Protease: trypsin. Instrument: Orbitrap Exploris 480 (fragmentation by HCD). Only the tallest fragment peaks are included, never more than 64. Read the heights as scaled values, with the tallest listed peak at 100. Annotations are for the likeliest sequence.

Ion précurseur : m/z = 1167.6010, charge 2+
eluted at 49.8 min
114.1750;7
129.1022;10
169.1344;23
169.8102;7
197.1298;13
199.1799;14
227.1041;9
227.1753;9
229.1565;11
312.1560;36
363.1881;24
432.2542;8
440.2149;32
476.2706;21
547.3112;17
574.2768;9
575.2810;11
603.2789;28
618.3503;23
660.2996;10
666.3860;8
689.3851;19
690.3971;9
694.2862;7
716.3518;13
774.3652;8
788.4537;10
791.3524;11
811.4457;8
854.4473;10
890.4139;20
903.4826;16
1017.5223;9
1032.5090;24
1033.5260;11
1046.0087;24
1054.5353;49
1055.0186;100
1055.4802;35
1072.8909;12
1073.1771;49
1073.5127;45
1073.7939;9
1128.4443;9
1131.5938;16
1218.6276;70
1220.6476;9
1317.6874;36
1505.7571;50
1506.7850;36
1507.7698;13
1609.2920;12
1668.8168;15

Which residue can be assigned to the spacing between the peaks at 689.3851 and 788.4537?
That is a gap of 99.0686, so it matches valine (V) (residue mass 99.0684).

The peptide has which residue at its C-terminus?
Lysine [K].

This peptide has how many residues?
Residues: 22.

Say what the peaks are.
363.1881 = y3+ +TDK; 476.2706 = y4+ +I; 547.3112 = y5+ +A; 618.3503 = y6+ +A; 689.3851 = y7+ +A; 788.4537 = y8+ +V; 903.4826 = y9+ +D; 1131.5938 = y11+ +VE; 1218.6276 = y12+ +S; 1317.6874 = y13+ +V; 1505.7571 = y15+ +GM; 1668.8168 = y16+ +Y; 227.1753 = b2+ +IL; 666.3860 = b6+; 1017.5223 = b9+ +YGM; 129.1022 = y1-H2O+; 716.3518 = y14-NH3++; 1046.0087 = y20-NH3++; 811.4457 = b7-H2O+; 199.1799 = a2+; 169.1344 = int PV-CO; 197.1298 = int PV; 312.1560 = int PVD; 440.2149 = int PVDQ; 603.2789 = int PVDQY; 660.2996 = int PVDQYG

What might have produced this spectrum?
ILPVDQYGMVSVEDVAAAITDK
Confidence: 99%

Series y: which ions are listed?
y3, y4, y5, y6, y7, y8, y9, y11, y12, y13, y15 and y16.

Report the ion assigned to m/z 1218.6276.
m/z 1218.6276 is assigned as y12+, that is, the last 12 residues (SVEDVAAAITDK), charge 1+.

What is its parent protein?
Cysteine desulfurase IscS (iscS, A0A1M4Y915, Desulfofundulus australicus), residues 120 to 141; the same sequence is also encoded elsewhere (other genes: 1).

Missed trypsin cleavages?
None were missed.